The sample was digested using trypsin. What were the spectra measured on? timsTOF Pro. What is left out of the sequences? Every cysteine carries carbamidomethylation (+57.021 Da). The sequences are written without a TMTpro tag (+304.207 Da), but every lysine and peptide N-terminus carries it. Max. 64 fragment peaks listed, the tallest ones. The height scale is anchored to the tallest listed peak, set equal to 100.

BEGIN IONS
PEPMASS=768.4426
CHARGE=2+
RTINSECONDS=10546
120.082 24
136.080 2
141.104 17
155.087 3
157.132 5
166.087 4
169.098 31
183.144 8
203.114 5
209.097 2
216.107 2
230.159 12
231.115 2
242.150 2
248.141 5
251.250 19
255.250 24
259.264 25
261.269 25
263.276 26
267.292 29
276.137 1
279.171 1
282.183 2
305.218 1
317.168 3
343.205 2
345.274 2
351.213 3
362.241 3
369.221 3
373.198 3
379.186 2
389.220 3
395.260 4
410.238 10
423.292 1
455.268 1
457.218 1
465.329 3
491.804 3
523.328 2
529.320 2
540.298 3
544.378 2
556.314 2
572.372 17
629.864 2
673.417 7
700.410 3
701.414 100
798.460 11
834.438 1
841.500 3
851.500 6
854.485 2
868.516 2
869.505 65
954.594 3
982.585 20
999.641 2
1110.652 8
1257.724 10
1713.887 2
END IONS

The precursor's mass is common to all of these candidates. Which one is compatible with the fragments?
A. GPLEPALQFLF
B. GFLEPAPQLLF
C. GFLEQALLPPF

Candidate A. Counting the matched b and y ions gives 10 for A, 4 for B and 2 for C.

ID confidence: firm
Peak annotations:
120.082 → imm F
141.104 → internal-PA-CO
166.087 → y1
169.098 → internal-PA
242.150 → internal-LQ
248.141 → internal-QF-CO
276.137 → internal-QF
279.171 → y2
282.183 → internal-PAL
362.241 → b1
389.220 → internal-LQF
410.238 → internal-PALQ
544.378 → a3
572.372 → b3
673.417 → a4
701.414 → b4
798.460 → b5
851.500 → b6-H2O
869.505 → b6
954.594 → a7
982.585 → b7
1110.652 → b8
1257.724 → b9